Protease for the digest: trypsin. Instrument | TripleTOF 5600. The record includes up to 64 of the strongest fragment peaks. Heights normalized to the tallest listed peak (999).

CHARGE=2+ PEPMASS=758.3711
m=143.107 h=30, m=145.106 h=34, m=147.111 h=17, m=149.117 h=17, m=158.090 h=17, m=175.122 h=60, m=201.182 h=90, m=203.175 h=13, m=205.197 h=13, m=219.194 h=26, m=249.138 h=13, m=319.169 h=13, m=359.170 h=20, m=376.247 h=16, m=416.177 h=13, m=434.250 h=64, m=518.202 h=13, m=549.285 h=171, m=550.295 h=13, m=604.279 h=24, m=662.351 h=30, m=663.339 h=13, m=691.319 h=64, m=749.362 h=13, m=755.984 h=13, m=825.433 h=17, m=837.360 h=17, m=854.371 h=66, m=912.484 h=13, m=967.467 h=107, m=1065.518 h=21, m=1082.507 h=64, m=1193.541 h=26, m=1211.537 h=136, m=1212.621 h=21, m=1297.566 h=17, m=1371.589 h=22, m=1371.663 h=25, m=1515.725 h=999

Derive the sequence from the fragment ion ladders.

Charge 2+ and m/z 758.3711 put the neutral mass of the precursor at 1514.728 Da.

y series, C-terminal end first, starting from the mass of water plus a proton (19.018):
y1 175.122: +156.104 = R
y3 319.169: +144.047 = a gap consistent with G + S
y? 604.279: +285.110 = a gap of unknown composition
y? 691.319: +87.040 = S
y? 854.371: +163.052 = Y
y? 967.467: +113.096 = L/I
y? 1082.507: +115.040 = D
From the last y ion to the whole peptide (MH+): 433.23 = E with the terminal +304.21

b series, N-terminal end first, starting from the mass of a proton (1.007):
b1 434.250: +433.243 = E with the terminal +304.21
b2 549.285: +115.035 = D
b4 825.433: +276.148 = a gap consistent with L/I + Y

From these steps alone: [+304.2054]-EDLYS[gap 285.110][gap 144.047]R. I and L are not distinguished.

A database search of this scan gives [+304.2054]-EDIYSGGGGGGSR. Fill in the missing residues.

GGGGG accounts for the 285.110 gap (calc. 285.107).
GS accounts for the 144.047 gap (calc. 144.053).
Calculated mass 1514.727 Da; observed 1514.728 Da.

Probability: 99%
Marked peaks: 175.122 = y1 | 319.169 = y3 | 604.279 = y8 | 691.319 = y9 | 854.371 = y10 | 967.467 = y11 | 1082.507 = y12 | 434.250 = b1 | 549.285 = b2 | 825.433 = b4 | 158.090 = y1-17 | 359.170 = y4-17 | 837.360 = y10-17 | 1065.518 = b8-18 | 749.362 = precursor-18^2+